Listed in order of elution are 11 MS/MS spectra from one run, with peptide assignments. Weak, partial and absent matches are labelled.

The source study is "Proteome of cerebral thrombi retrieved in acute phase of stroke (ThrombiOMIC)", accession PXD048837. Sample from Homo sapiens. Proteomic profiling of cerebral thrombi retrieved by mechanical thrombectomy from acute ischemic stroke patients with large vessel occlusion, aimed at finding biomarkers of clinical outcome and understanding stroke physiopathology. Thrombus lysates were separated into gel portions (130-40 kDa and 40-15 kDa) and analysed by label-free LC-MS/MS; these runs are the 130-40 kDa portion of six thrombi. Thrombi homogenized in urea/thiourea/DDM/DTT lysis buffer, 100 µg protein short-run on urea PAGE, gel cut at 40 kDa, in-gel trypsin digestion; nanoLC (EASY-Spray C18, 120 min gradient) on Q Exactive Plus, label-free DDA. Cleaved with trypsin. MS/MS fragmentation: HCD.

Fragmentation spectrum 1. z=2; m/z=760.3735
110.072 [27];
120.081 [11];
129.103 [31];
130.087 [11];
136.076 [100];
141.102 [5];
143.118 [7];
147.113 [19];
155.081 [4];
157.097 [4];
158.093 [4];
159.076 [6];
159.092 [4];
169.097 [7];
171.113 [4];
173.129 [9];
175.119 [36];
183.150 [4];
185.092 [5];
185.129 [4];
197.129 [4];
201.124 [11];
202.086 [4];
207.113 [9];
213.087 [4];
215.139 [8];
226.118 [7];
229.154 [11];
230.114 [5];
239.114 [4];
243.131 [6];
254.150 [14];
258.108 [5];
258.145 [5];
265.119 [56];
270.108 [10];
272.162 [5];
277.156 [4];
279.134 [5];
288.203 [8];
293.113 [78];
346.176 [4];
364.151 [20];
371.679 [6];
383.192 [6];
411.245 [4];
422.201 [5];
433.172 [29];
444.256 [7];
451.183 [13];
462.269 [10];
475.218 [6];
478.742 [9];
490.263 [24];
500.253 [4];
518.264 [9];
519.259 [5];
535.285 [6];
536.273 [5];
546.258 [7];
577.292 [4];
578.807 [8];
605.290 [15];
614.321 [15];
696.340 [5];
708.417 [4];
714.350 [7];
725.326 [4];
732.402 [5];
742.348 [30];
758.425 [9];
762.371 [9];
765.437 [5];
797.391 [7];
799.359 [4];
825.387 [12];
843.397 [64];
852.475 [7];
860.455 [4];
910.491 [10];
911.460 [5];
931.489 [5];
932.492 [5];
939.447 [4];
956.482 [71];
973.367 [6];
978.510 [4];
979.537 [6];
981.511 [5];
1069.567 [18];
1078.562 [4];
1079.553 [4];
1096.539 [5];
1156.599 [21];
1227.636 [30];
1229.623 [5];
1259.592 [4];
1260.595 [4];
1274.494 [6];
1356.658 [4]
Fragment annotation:
175.119	y1
288.203	y2
490.263	y4
605.290	y5
742.348	y6
371.679	y6++
843.397	y7
422.201	y7++
956.482	y8
478.742	y8++
1069.567	y9
535.285	y9++
1156.599	y10
578.807	y10++
1227.636	y11
614.321	y11++
293.113	b2
364.151	b3
451.183	b4
158.093	y1-NH3
725.326	y6-NH3
825.387	y7-H2O
939.447	y8-NH3
433.172	b4-H2O
546.258	b5-H2O
265.119	a2
159.076	internal-AS
173.129	internal-SI-CO
197.129	internal-LT-H2O
201.124	internal-SI
215.139	internal-LT
239.114	internal-TH
254.150	internal-ASI-H2O
272.162	internal-ASI
110.072	H immonium
136.076	Y immonium
Sequences that fit:
* YEASILTHDS[Formyl]SIR (45%)
* YEASILTHDSS[Formyl]IR (45%)
Protein match: Fibrinogen gamma chain (FGG, P02679)
Measured neutral mass: 1518.732 Da

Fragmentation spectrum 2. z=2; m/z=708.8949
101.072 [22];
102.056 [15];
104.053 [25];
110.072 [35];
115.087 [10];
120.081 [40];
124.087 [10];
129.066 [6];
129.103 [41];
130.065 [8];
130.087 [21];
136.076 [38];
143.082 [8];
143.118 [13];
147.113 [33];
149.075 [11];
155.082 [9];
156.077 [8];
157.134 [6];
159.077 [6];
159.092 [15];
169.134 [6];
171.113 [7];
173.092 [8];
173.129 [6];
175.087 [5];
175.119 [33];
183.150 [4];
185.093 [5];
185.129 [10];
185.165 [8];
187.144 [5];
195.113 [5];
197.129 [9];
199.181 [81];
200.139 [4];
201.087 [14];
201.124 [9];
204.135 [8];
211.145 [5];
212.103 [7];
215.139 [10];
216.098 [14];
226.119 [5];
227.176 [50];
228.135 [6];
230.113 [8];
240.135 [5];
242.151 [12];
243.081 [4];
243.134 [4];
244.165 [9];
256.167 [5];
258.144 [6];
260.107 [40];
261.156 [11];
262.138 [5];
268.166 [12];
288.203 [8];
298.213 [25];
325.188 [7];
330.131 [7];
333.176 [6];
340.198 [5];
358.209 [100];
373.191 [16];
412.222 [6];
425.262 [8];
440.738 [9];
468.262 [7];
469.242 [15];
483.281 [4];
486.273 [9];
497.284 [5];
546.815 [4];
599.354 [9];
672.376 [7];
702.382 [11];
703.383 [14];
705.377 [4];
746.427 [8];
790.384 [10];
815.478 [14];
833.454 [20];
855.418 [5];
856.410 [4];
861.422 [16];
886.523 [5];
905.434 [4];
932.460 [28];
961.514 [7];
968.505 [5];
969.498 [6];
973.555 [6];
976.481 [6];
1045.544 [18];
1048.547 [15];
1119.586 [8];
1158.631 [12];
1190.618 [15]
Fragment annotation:
147.113	y1
204.135	y2
261.156	y3
358.209	y4
486.273	y5
599.354	y6
746.427	y7
833.454	y8
961.514	y9
1048.547	y10
1119.586	y11
1190.618	y12
227.176	b2
298.213	b3
129.103	y1-H2O
130.087	y1-NH3
340.198	y4-H2O
469.242	y5-NH3
199.181	a2
212.103	internal-PGG
230.113	internal-AAS
256.167	internal-IAA
101.072	Q immonium
120.081	F immonium
Sequences that fit:
* LIAASQSFLQPGGK (99%)
Protein match: Talin-1 (TLN1, Q9Y490)
Measured neutral mass: 1415.775 Da

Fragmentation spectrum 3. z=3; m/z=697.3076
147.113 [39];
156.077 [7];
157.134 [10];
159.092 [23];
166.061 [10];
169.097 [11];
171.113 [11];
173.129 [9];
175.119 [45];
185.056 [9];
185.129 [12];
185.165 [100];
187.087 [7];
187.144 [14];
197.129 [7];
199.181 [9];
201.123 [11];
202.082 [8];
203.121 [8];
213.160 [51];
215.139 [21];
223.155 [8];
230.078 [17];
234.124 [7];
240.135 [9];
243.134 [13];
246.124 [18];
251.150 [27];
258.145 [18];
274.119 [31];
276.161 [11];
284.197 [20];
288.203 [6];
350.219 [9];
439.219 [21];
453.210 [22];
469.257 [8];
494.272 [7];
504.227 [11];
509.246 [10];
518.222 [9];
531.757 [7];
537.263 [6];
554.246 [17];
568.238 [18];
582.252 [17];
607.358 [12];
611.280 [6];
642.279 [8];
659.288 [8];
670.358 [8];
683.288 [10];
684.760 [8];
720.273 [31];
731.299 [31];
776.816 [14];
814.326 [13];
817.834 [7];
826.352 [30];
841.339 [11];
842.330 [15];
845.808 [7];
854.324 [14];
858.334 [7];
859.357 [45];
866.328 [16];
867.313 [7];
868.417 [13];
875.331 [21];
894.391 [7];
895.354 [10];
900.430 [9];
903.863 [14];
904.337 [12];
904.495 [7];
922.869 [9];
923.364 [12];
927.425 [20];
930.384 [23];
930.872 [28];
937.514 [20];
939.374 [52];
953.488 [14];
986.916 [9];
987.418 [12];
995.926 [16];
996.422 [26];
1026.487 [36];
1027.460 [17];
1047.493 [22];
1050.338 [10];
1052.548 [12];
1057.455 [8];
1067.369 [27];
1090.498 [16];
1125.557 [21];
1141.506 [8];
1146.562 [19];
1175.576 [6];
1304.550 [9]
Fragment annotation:
147.113	y1
439.219	y3
554.246	y4
683.288	y5
814.326	y6
854.324	y13++
903.863	y14++
939.374	y15++
995.926	y16++
213.160	b2
284.197	b3
258.145	y2-H2O
845.808	y13-NH3++
895.354	y14-NH3++
930.384	y15-H2O++
930.872	y15-NH3++
986.916	y16-H2O++
987.418	y16-NH3++
607.358	b6-H2O
185.165	a2
996.422	y16++ isotope
Sequences that fit:
* VLAVNQENEQLMEDYEK, carrying a calcium ion in place of two protons (+37.947 Da) at an undetermined site (90%)
Protein match: Alpha-actinin-1 (ACTN1, P12814)
Measured neutral mass: 2088.901 Da

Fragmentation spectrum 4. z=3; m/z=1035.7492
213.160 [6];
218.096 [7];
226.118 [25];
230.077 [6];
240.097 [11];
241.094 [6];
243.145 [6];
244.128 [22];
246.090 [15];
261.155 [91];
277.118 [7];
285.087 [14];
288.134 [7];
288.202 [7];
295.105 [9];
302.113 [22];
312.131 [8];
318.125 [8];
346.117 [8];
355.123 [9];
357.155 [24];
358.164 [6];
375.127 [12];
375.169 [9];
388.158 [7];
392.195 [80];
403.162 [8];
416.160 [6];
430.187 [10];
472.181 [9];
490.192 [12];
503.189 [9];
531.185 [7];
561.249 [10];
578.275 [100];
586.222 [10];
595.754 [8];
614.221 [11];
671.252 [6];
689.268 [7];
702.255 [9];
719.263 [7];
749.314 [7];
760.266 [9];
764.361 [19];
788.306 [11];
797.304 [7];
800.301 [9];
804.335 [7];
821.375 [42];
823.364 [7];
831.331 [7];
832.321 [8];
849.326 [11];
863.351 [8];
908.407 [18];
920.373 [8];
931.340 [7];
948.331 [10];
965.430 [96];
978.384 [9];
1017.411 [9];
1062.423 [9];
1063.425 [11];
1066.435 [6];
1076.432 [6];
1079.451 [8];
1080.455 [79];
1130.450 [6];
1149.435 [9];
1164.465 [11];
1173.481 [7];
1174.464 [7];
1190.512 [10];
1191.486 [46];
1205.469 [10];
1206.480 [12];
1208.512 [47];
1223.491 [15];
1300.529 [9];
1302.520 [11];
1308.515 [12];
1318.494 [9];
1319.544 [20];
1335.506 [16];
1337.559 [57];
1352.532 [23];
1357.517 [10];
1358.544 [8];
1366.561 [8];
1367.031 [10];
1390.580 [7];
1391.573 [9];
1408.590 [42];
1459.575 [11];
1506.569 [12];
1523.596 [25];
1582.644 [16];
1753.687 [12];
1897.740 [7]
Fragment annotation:
261.155	y2
392.195	y3
578.275	y4
764.361	y5
821.375	y6
908.407	y7
965.430	y8
1080.455	y9
1208.512	y10
1337.559	y11
1408.590	y12
1582.644	y13
1753.687	y15
1079.451	y18++
1308.515	y22++
375.169	b3
490.192	b4
719.263	b6
948.331	b8
1076.432	b9
1223.491	b10
1352.532	b11
1523.596	b13
849.326	b14++
1897.740	b16
1357.517	b23++
243.145	y2-H2O
244.128	y2-NH3
561.249	y4-NH3
1063.425	y9-NH3
1190.512	y10-H2O
1191.486	y10-NH3
595.754	y10-H2O++
1319.544	y11-H2O
1390.580	y12-H2O
357.155	b3-H2O
472.181	b4-H2O
586.222	b5-H2O
1205.469	b10-H2O
1206.480	b10-NH3
1335.506	b11-NH3
1506.569	b13-NH3
218.096	internal-C[Propionamide]A-CO
230.077	internal-DN
246.090	internal-C[Propionamide]A
277.118	internal-FE
288.134	internal-TW
302.113	internal-WD
318.125	internal-WM
346.117	internal-GNC[Propionamide]
388.158	internal-GSGW
403.162	internal-TWD
430.187	internal-GWW
503.189	internal-C[Propionamide]AEQ
531.185	internal-WDND
1391.573	y12-H2O isotope
Sequences that fit:
* STWDNDNDKFEGNC[Propionamide]AEQDGSGWWMNK (99%)
Protein match: Fibrinogen gamma chain (FGG, P02679)
Measured neutral mass: 3104.226 Da

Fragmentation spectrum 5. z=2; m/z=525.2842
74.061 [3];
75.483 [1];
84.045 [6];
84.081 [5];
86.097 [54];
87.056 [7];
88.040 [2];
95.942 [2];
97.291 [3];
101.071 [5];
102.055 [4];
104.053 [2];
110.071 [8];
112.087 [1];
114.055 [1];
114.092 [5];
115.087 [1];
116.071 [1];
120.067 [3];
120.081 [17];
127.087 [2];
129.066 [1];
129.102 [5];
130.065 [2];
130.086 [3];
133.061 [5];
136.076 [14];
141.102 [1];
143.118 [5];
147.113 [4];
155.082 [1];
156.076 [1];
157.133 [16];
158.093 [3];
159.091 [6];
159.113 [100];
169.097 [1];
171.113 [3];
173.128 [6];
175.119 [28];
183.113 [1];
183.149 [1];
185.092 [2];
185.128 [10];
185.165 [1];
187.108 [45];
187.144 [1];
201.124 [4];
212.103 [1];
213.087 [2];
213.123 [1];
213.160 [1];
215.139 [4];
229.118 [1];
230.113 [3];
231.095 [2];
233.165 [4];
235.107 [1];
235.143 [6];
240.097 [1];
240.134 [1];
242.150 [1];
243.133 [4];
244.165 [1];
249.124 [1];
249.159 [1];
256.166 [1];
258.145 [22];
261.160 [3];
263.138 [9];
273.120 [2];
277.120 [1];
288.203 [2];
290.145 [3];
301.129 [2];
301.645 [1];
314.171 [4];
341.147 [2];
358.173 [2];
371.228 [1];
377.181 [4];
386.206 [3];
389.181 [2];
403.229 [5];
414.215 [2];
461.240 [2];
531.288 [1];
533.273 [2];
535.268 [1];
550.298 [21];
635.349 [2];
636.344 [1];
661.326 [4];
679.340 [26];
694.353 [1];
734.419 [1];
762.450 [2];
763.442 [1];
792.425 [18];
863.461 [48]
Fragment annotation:
175.119	y1
290.145	y2
403.229	y3
550.298	y4
679.340	y5
792.425	y6
863.461	y7
187.108	b2
258.145	b3
371.228	b4
158.093	y1-NH3
273.120	y2-NH3
386.206	y3-NH3
533.273	y4-NH3
661.326	y5-H2O
169.097	b2-H2O
240.134	b3-H2O
159.113	a2
143.118	internal-VA-CO
157.133	internal-AL-CO
171.113	internal-VA
185.128	internal-AL
201.124	internal-LD-CO
215.139	internal-LE-CO
229.118	internal-LD
233.165	internal-FL-CO
243.133	internal-LE
249.124	internal-EF-CO
261.160	internal-FL
277.120	internal-EF
314.171	internal-ALE
461.240	internal-ALEF
84.045	E-H2O immonium
86.097	L/I immonium
88.040	D immonium
102.055	E immonium
112.087	R-NH3 immonium
120.081	F immonium
Sequences that fit:
* SVALEFLDR (99%)
Measured neutral mass: 1048.554 Da

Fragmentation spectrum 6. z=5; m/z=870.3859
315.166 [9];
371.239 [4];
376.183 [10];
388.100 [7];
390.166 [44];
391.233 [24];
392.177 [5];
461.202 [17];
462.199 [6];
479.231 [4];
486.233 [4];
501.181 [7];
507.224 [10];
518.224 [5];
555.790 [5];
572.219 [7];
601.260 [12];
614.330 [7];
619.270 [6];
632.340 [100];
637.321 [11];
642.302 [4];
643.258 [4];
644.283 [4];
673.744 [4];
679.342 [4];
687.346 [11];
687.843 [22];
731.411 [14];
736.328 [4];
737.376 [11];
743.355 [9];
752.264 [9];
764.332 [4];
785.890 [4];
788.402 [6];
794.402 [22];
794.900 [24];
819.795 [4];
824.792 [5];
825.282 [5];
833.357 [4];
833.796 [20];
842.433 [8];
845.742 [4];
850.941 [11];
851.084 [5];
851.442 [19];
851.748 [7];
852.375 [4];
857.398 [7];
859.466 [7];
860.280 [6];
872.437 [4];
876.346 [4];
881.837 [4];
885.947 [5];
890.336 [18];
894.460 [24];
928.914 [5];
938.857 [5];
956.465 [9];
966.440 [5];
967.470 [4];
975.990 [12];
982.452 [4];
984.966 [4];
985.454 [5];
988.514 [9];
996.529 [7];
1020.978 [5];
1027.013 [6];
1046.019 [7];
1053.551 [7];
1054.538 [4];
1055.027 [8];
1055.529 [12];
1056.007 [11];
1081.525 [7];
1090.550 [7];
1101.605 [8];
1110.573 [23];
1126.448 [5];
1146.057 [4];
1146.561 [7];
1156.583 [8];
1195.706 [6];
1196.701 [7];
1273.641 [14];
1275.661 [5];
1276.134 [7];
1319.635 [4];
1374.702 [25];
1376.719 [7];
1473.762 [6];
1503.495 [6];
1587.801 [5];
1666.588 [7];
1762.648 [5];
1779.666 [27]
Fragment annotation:
391.233	y3
632.340	y6
731.411	y7
859.466	y8
996.529	y9
1053.551	y10
1110.573	y11
555.790	y11++
1273.641	y12
637.321	y12++
1374.702	y13
687.843	y13++
1473.762	y14
737.376	y14++
1587.801	y15
794.402	y15++
850.941	y16++
894.460	y17++
975.990	y18++
1055.027	y20++
1090.550	y21++
752.264	b14++
1666.588	b15
833.796	b15++
1779.666	b16
890.336	b16++
938.857	b17++
614.330	y6-H2O
842.433	y8-NH3
679.342	y13-NH3++
785.890	y15-NH3++
885.947	y17-NH3++
967.470	y18-NH3++
1046.019	y20-H2O++
1081.525	y21-H2O++
1146.057	y22-H2O++
1146.561	y22-NH3++
1276.134	y24-H2O++
824.792	b15-H2O++
825.282	b15-NH3++
1762.648	b16-NH3
881.837	b16-NH3++
315.166	internal-SLN
390.166	internal-PYE
461.202	internal-PYEA
486.233	internal-PGSPF
518.224	internal-PYEAG
619.270	internal-PYEAGT
794.900	y15++ isotope
851.442	y16++ isotope
1055.529	y20++ isotope
Sequences that fit:
* MSCM[Oxidation]DNKDGSCSVEYIPYEAGTYSLNVTYGGHQVPGSPFK (70%)
* M[Oxidation]SCMDNKDGSCSVEYIPYEAGTYSLNVTYGGHQVPGSPFK (30%)
Protein match: Filamin-A (FLNA, P21333)
Measured neutral mass: 4346.893 Da

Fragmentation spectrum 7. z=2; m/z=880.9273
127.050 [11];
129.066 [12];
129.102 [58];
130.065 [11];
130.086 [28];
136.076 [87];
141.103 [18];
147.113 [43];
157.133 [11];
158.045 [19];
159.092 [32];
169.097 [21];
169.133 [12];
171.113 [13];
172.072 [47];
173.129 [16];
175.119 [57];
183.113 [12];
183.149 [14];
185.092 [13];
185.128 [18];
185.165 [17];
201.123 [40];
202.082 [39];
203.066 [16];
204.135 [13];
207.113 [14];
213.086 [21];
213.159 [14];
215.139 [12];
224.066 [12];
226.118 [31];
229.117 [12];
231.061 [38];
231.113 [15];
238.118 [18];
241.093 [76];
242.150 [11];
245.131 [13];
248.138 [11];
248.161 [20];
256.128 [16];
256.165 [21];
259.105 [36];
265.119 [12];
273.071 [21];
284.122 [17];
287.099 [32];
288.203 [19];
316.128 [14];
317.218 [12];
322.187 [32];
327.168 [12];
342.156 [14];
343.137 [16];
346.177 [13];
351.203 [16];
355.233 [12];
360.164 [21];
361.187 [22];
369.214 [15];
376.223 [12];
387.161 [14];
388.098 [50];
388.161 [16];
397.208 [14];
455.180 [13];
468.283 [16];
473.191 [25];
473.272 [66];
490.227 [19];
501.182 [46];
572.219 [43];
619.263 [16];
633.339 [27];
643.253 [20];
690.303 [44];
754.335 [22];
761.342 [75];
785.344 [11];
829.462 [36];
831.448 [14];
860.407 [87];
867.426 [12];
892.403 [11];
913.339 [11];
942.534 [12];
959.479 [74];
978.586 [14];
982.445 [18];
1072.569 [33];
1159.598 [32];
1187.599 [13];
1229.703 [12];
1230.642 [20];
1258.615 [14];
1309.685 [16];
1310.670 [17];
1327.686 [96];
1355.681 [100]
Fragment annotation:
175.119	y1
361.187	y3
490.227	y4
619.263	y5
690.303	y6
761.342	y7
860.407	y8
959.479	y9
1072.569	y10
1187.599	y11
1258.615	y12
1355.681	y13
172.072	b2
259.105	b3
473.191	y4-NH3
241.093	b3-H2O
388.161	b4-H2O
785.344	b8-NH3
231.113	a3
242.150	internal-VAA
284.122	internal-PAS[Formyl]
397.208	internal-PAS[Formyl]L
Sequences that fit:
* GNSFPAS[Formyl]LVVAAEEGER (80%)
Measured neutral mass: 1759.840 Da

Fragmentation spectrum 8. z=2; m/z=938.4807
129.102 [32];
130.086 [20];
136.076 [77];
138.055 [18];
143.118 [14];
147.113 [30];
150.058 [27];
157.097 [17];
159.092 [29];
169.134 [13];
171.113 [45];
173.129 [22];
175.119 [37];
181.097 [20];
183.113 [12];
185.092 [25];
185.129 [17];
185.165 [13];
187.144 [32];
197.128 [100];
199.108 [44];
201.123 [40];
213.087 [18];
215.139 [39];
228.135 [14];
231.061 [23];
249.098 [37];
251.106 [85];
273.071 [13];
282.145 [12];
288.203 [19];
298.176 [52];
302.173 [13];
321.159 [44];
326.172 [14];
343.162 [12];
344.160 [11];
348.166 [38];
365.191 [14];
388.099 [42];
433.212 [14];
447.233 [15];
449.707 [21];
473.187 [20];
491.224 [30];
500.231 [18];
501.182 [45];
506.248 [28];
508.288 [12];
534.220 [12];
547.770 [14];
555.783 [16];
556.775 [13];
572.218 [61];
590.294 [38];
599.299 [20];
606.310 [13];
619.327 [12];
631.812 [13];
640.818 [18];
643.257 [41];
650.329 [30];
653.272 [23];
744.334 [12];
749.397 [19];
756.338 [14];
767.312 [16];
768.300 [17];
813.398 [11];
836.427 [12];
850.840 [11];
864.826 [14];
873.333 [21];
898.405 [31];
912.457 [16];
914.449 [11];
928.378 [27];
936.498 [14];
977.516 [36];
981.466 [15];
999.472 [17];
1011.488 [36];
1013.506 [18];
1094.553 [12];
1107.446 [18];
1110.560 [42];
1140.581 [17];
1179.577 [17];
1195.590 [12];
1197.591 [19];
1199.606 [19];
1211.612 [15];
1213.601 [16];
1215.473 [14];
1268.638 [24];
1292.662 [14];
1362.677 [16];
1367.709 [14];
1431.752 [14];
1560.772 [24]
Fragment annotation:
150.058	y1
251.106	y2
1199.606	y11
1362.677	y12
1560.772	y14
215.139	b2
433.212	y4-H2O
197.128	b2-H2O
298.176	b3-H2O
187.144	a2
302.173	internal-SLT
343.162	internal-DLN
365.191	internal-LNH
534.220	internal-PTYGD
136.076	Y immonium
Sequences that fit:
* LTTPTYGDLNHLVSLTM (90%)
Protein match: Tubulin beta-1 chain (TUBB1, Q9H4B7)
Measured neutral mass: 1874.947 Da

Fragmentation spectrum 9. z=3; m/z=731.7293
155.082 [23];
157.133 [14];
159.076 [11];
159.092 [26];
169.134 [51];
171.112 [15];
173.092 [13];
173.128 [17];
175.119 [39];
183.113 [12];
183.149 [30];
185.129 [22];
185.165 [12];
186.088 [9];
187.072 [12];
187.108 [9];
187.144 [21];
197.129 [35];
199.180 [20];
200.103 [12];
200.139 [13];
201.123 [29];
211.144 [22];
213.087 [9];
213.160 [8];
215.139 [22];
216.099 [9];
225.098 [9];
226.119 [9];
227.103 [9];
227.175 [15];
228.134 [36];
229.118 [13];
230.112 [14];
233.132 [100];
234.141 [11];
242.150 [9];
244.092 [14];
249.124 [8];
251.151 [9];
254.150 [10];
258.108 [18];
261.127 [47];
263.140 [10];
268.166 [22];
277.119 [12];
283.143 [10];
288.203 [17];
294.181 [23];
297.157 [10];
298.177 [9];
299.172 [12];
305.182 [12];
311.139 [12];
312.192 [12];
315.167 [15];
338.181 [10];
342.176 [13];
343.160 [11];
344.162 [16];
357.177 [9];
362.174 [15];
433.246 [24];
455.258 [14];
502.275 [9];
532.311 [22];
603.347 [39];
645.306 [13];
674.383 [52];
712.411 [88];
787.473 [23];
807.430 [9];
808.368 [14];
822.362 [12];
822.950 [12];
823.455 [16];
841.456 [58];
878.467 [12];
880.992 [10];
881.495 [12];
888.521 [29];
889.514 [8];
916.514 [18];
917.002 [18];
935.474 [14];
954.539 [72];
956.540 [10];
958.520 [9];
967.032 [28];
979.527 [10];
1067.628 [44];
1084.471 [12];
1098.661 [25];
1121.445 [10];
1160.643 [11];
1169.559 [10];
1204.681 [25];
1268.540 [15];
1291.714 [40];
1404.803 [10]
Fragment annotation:
175.119	y1
502.275	y5
712.411	y7
841.456	y8
954.539	y9
1067.628	y10
1204.681	y11
1291.714	y12
1404.803	y13
880.992	y16++
916.514	y17++
967.032	y18++
261.127	b2
362.174	b3
822.950	y15-NH3++
958.520	y18-NH3++
197.129	b2-CH4SO
298.177	b3-CH4SO
344.162	b3-H2O
233.132	a2
299.172	internal-AVQ
338.181	internal-ISH
357.177	internal-VQE
823.455	y15-NH3++ isotope
881.495	y16++ isotope
Sequences that fit:
* M[Oxidation]LTAVQEISHLIEPLANAAR (99%)
Protein match: Talin-1 (TLN1, Q9Y490)
Measured neutral mass: 2192.166 Da

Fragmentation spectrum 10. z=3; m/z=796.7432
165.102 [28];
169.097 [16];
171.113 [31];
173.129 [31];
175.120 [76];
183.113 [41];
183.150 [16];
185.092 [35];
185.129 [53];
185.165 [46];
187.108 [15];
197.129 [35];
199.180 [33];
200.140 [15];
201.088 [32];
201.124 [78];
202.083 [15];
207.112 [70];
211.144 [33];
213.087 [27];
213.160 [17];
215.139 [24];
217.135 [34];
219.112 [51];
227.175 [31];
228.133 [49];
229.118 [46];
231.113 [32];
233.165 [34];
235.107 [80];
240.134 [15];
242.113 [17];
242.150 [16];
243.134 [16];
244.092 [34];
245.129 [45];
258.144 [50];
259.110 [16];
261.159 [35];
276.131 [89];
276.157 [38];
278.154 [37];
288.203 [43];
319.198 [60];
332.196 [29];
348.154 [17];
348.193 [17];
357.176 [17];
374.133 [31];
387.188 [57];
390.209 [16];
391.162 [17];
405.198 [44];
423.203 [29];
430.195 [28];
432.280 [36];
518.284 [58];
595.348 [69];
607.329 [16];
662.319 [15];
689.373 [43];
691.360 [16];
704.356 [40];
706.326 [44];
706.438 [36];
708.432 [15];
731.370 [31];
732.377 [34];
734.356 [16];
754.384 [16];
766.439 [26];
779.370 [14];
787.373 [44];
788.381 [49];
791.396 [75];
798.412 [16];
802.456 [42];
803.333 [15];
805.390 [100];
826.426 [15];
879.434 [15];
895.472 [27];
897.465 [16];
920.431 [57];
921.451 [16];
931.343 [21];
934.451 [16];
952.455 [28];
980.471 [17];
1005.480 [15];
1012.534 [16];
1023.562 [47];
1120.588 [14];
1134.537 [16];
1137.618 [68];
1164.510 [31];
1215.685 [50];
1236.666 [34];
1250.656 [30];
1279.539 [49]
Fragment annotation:
319.198	y3
432.280	y4
595.348	y5
708.432	y6
1023.562	y9
1137.618	y10
1236.666	y11
276.131	b2
391.162	b3
706.326	b6
805.390	b7
952.455	b8
200.140	y2-H2O
201.124	y2-NH3
1120.588	y10-NH3
259.110	b2-NH3
374.133	b3-NH3
787.373	b7-H2O
934.451	b8-H2O
1005.480	b9-H2O
1134.537	b10-H2O
348.154	internal-FAE
430.195	internal-EVNS
Sequences that fit:
* QFDAPFVFAEVNSDLIYITAK (99%)
Protein match: Coagulation factor XIII A chain (F13A1, P00488)
Measured neutral mass: 2387.208 Da

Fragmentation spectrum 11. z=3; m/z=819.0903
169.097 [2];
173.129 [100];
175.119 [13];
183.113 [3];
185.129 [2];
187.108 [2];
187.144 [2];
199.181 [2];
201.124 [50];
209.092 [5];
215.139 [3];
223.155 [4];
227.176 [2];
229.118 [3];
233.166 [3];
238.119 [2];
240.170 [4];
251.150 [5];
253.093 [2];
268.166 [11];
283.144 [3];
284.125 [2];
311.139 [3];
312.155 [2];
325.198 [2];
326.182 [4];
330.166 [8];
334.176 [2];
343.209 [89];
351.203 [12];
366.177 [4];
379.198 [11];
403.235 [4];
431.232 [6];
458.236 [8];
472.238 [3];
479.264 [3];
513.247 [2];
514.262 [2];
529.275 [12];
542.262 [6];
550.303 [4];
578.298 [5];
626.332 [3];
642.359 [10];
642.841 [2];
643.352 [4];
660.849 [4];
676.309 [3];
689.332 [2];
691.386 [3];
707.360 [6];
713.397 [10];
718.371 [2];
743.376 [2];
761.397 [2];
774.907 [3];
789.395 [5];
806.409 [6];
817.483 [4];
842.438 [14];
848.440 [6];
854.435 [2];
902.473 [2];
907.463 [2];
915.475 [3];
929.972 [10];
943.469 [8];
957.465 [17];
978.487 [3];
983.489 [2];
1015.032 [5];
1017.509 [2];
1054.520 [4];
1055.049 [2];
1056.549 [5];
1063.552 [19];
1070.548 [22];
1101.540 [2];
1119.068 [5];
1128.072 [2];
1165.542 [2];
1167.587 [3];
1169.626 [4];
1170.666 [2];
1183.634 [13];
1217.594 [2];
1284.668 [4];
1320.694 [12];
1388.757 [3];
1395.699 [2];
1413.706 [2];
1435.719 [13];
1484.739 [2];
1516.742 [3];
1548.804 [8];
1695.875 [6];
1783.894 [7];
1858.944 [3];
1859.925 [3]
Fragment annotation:
175.119	y1
343.209	y3
458.236	y4
529.275	y5
642.359	y6
713.397	y7
842.438	y8
957.465	y9
1070.548	y10
1183.634	y11
1320.694	y12
660.849	y12++
1435.719	y13
1548.804	y14
774.907	y14++
1695.875	y15
848.440	y15++
1858.944	y16
929.972	y16++
1015.032	y18++
1063.552	y19++
1128.072	y20++
201.124	b2
330.166	b3
907.463	b8
325.198	y3-H2O
326.182	y3-NH3
1119.068	y20-H2O++
183.113	b2-H2O
312.155	b3-H2O
173.129	a2
169.097	internal-PA
185.129	internal-AL
199.181	internal-LL-CO
223.155	internal-HL-CO
227.176	internal-LL
229.118	internal-VE
251.150	internal-HL
253.093	internal-DH
268.166	internal-PGI
283.144	internal-YF-CO
284.125	internal-EPG
311.139	internal-YF
334.176	internal-GIY
366.177	internal-IDH
431.232	internal-PGIY
479.264	internal-IDHL
513.247	internal-FIDH
578.298	internal-PGIYF
691.386	internal-PGIYFI
Sequences that fit:
* TVEPGIYFIDHLLDEALADPAR (99%)
Protein match: Xaa-Pro dipeptidase (PEPD, P12955)
Measured neutral mass: 2454.249 Da